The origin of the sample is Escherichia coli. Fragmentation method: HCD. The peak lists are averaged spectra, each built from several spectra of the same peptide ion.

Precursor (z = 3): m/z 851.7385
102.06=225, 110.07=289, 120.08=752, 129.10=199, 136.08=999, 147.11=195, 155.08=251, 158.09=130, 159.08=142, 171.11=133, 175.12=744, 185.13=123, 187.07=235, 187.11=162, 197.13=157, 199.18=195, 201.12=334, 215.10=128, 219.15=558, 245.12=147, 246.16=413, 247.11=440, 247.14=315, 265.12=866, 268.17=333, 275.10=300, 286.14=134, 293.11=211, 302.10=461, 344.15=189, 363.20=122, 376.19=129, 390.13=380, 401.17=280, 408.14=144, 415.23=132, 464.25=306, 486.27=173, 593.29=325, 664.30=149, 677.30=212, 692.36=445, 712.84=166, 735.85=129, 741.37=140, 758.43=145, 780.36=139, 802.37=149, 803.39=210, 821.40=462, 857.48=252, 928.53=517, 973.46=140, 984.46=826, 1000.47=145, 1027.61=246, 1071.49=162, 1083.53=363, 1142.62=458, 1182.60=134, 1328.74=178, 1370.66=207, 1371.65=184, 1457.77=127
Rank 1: EYDLDLITTAPTVVYEVETTSR + a potassium ion in place of a proton (+37.956 Da) (site open)
Est. probability: 0.99
Organism: Escherichia coli
Fragment annotation:
- 102.06: a1
- 136.08: imm(Y)
- 158.09: y1-17
- 175.12: y1
- 201.12: internal TV
- 245.12: y2-17
- 265.12: a2
- 275.10: b2-18
- 293.11: b2
- 363.20: y3
- 390.13: b3-18
- 408.14: b3
- 464.25: y4
- 593.29: y5
- 692.36: y6
- 803.39: y7-18
- 821.40: y7
- 984.46: y8
- 1083.53: y9
- 1182.60: y10